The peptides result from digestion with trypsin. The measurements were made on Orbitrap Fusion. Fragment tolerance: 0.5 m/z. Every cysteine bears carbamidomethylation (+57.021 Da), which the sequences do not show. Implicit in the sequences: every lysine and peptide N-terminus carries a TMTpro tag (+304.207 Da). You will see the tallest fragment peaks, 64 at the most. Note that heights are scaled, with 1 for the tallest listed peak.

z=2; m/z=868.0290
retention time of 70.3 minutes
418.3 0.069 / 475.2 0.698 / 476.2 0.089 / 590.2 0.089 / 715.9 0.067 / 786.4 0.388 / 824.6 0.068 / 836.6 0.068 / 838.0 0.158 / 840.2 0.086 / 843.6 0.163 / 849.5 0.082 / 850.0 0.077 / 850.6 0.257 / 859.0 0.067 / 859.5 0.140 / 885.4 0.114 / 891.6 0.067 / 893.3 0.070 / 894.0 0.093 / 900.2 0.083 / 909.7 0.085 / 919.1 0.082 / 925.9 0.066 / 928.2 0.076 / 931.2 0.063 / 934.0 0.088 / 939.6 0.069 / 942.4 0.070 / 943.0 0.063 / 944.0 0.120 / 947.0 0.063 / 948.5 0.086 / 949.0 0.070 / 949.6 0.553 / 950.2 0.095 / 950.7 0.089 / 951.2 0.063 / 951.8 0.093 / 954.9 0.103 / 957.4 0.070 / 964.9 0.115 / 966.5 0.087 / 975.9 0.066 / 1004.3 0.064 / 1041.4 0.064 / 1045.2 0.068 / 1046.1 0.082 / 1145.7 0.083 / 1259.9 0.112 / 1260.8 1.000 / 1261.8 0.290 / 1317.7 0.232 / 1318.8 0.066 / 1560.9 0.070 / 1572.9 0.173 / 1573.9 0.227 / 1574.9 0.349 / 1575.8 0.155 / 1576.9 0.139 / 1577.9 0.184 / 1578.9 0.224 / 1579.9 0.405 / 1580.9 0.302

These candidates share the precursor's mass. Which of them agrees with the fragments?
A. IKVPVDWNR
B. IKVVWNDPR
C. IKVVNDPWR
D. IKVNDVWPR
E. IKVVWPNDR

A, IKVPVDWNR.

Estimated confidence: confident
Annotated peaks: y3 at 475.2, y4 at 590.2, y6 at 786.4, y7 at 885.4, y8 at 1317.7, b1 at 418.3, b2 at 850.6, b3 at 949.6, b5 at 1145.7, b6 at 1260.8, b8 at 1560.9, precursor-H2O++ at 859.0, y3 iso1 at 476.2, b6 iso1 at 1261.8, y8 iso1 at 1318.8